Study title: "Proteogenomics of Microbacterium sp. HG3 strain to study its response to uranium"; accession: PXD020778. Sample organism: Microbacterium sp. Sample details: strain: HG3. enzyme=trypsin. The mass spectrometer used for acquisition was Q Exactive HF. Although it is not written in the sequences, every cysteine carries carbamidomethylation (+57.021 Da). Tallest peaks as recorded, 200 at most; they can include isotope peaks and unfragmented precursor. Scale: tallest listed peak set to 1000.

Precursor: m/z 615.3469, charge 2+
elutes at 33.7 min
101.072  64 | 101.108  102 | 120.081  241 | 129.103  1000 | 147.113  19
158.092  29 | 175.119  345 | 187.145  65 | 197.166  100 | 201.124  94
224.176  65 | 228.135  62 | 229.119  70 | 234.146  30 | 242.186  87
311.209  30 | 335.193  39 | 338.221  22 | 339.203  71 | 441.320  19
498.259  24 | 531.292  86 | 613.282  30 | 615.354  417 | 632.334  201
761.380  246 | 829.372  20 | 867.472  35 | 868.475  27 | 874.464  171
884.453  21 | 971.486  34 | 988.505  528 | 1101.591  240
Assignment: KLNLETGLADR (high, 99%)
Elemental formula: C52H92N16O18
Monoisotopic mass: 1228.6776 Da
Share of listed intensity explained: 49%
Cleavages seen: 7 of 10
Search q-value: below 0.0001
Precursor neutral mass: 1228.679 Da
What each peak is: a1 (101.108), y1-NH3 (158.092), y1 (175.119), b2-H2O (224.176), internal LN (228.135), b2 (242.186), b3-H2O (338.221), b3-NH3 (339.203), y5 (531.292), y6 (632.334), y7 (761.380), y8 (874.464), y9-NH3 (971.486), y9 (988.505), y10 (1101.591)